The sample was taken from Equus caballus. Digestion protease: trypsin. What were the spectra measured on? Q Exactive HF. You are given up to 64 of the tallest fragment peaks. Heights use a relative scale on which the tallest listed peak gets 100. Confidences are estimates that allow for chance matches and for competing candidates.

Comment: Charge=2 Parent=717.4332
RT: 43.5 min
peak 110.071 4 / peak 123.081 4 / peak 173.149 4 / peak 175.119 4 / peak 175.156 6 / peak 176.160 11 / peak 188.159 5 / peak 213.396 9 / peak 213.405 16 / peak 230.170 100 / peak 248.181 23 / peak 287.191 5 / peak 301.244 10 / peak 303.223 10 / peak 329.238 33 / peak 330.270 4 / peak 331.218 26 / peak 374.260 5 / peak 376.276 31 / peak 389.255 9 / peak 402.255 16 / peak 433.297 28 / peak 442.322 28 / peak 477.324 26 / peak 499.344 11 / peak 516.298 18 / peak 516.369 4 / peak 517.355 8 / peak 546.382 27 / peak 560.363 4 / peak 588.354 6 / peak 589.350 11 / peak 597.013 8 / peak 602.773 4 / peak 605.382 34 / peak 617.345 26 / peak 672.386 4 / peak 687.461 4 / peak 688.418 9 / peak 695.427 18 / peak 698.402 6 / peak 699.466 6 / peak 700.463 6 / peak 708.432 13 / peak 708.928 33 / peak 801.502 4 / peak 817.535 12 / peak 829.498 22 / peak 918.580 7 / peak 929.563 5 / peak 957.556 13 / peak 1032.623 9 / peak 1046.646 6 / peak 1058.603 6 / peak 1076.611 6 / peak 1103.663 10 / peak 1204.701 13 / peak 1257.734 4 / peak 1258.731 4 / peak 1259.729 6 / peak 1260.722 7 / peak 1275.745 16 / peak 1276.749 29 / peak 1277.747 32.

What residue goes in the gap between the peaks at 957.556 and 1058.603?
The spacing of 101.047 matches threonine (T), whose residue mass is 101.048.

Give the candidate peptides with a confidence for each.
[+229.1629]-TANTVIQTK[+229.1629], probability 99%

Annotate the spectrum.
376.276 y1
477.324 y2
605.382 y3
817.535 y5
918.580 y6
1032.623 y7
1103.663 y8
331.218 b1
402.255 b2
516.298 b3
617.345 b4
829.498 b6
957.556 b7
1058.603 b8
588.354 y3-NH3
700.463 y4-H2O
698.402 b5-H2O
303.223 a1
374.260 a2
589.350 a4
801.502 a6
929.563 a7
708.432 precursor-H2O 2+
708.928 precursor-NH3 2+
230.170 intact tag

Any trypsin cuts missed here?
The peptide contains none.

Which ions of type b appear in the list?
b1, b2, b3, b4, b6, b7 and b8.

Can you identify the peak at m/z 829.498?
That peak, m/z 829.498, is b6: the first 6 residues (TANTVI), charge 1+.

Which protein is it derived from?
Inter-alpha-trypsin inhibitor heavy chain 2 (ITIH2, F7DAF6), residues 85 to 93.